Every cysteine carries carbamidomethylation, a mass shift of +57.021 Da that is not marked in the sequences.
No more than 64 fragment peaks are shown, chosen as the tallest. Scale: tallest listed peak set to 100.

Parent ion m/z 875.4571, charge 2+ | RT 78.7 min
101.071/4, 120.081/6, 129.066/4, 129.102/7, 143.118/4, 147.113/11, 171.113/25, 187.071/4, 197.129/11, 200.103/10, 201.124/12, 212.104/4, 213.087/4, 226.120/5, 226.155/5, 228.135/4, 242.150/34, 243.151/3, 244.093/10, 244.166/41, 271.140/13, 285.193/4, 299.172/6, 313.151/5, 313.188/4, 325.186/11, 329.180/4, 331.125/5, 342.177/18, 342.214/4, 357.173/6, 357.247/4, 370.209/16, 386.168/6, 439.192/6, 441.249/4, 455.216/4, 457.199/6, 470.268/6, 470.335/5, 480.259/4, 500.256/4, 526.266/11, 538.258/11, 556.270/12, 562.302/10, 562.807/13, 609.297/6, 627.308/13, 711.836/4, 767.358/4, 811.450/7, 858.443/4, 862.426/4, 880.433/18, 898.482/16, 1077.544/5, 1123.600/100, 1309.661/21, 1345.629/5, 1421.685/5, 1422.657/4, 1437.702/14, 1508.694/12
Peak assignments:
- y1 +K, 147.113
- y2 +P, 244.166
- y3 +L, 357.247
- y4 +L, 470.335
- y7 +PDE, 811.450
- y8 +S, 898.482
- y10 +PQ, 1123.600
- y10++, 562.302
- y12 +GE, 1309.661
- y14 +GA, 1437.702
- b2 +VA, 171.113
- b3 +A, 242.150
- b4 +A, 313.188
- b5 +G, 370.209
- b6 +A, 441.249
- b8 +GE, 627.308
- y1-H2O, 129.102
- y2-H2O, 226.155
- b7-H2O, 480.259
- b8-H2O, 609.297
- a2, 143.118
- a4, 285.193
- a5, 342.214
- internal-AG, 129.066
- internal-GE, 187.071
- internal-AAG, 200.103
- internal-PD, 213.087
- internal-PQ, 226.120
- internal-AAAG, 271.140
- internal-PQS, 313.151
- internal-PDEL, 455.216
- imm(Q), 101.071
- y10++ isotope, 562.807
Candidate: VAAAGAGEPQSPDELLPK
Confidence in the match: very strong
Mass error: +3.0 ppm
Explained intensity: 65%
Cleavages seen: 12 of 17
Species: Homo sapiens
Observed mass: 1748.900 Da
Residues whose order the peaks leave open: V1-A2, G7-E8, P9-Q10, P12-E14

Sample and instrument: Sample organism: Homo sapiens. The sample: method: Q Exactive, LC-MS/MS. Fragmentation technique: HCD.